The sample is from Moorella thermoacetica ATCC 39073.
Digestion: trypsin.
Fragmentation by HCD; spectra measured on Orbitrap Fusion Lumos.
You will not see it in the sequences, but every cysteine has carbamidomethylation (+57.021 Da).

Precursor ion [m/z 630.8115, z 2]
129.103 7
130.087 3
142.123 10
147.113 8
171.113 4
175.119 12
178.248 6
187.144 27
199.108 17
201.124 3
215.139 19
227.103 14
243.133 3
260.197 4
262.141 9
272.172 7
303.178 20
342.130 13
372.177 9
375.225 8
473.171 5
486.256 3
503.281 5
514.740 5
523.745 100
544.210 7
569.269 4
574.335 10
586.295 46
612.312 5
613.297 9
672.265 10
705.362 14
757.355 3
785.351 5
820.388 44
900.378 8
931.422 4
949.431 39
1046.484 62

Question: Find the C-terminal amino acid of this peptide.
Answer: Lysine, written K.

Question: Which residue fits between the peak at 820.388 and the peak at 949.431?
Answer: The residue matching the gap of 129.043 is glutamate (E), residue mass 129.043.

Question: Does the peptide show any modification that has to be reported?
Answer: No, none.

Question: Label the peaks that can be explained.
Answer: 147.11 [y_1], 262.14 [y_2], 375.23 [y_3], 503.28 [y_4], 705.36 [y_6], 820.39 [y_7], 949.43 [y_8], 1046.48 [y_9], 523.75 [y_9++], 215.14 [b_2], 129.10 [y_1-H2O], 130.09 [y_1-NH3], 486.26 [y_4-NH3], 931.42 [y_8-H2O], 514.74 [y_9-H2O++], 187.14 [a_2], 171.11 [TP-CO internal], 199.11 [TP internal], 227.10 [PE internal], 342.13 [PED internal], 473.17 [PEDM internal], 544.21 [PEDMA internal], 672.27 [PEDMAQ internal]

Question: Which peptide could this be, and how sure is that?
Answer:
1) ITPEDMAQLDK: 99%

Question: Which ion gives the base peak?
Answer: The peak at m/z 523.745 belongs to y_9++, i.e. the last 9 residues (PEDMAQLDK), charge 2+.

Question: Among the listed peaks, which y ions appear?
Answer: y1, y2, y3, y4, y6, y7, y8 and y9.